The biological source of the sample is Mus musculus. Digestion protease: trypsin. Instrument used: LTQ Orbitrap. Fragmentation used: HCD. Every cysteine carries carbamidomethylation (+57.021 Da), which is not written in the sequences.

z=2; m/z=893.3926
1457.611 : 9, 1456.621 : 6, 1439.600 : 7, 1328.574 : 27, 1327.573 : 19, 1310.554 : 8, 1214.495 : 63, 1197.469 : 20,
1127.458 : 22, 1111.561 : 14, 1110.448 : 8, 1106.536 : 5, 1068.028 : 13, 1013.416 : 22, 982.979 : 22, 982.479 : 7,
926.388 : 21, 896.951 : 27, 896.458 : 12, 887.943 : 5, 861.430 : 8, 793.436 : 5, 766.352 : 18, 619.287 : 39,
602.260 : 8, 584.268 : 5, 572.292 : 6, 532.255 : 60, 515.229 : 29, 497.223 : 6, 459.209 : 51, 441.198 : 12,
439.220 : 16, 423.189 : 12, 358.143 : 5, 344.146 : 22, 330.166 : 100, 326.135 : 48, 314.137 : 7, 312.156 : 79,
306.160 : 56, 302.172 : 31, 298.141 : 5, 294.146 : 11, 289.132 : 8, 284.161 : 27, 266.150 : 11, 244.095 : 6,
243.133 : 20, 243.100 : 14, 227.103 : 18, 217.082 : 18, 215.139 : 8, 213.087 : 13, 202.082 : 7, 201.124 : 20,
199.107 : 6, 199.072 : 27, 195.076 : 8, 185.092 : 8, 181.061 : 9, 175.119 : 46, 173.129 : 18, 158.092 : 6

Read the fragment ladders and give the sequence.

Precursor m/z 893.3926, charge 2+, neutral mass 1784.771 Da.

The y-ion series, read from the C-terminus, with a start of 19.018 (water plus a proton):
y1 175.119: +156.101 = R
y2 306.160: +131.041 = M
y4 532.255: +226.095 = a gap that may be E + P (this step gives no order)
y5 619.287: +87.032 = S
y6 766.352: +147.065 = F
y7 926.388: +160.036 = C(+57.02)
y8 1013.416: +87.028 = S
y9 1127.458: +114.042 = N
y10 1214.495: +87.037 = S
y11 1327.573: +113.078 = L/I
y12 1456.621: +129.048 = E
Difference between MH+ and the last y ion: 329.16 = an unread stretch

Series: b; read from: N-terminus; start: a proton (1.007):
b2 217.082: +216.075 = a gap that may be D + T, or E + S (this step gives no order)
b3 330.166: +113.084 = L/I
b4 459.209: +129.043 = E
b5 572.292: +113.083 = L/I

These singly charged ions give only part of the sequence: <216.075>LELSNSCFS<226.095>MR. Read L as L or I.

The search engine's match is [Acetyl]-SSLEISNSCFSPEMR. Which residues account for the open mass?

Gap 216.075 -> [Acetyl]-SS (216.075)
Gap 226.095 -> PE (226.095)
Total: 1784.771 Da calculated, 1784.771 Da from the precursor.

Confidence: very strong
Ions assigned: {"158.092": "y1-NH3", "173.129": "internal SL-CO", "175.119": "y1", "185.092": "internal SP", "199.072": "b2-H2O", "199.107": "internal PE-CO", "201.124": "internal SL", "202.082": "internal SN", "215.139": "internal LE-CO", "217.082": "b2", "227.103": "internal PE", "243.133": "internal LE", "289.132": "y2-NH3", "302.172": "a3", "306.160": "y2", "312.156": "b3-H2O", "314.137": "internal SPE", "330.166": "b3", "358.143": "internal PEM", "441.198": "b4-H2O", "459.209": "b4", "515.229": "y4-NH3", "532.255": "y4", "572.292": "b5", "602.260": "y5-NH3", "619.287": "y5", "766.352": "y6", "926.388": "y7", "1013.416": "y8", "1127.458": "y9", "1197.469": "y10-NH3", "1214.495": "y10", "1310.554": "y11-NH3", "1327.573": "y11", "1328.574": "y11 13C", "1439.600": "y12-NH3", "1456.621": "y12"}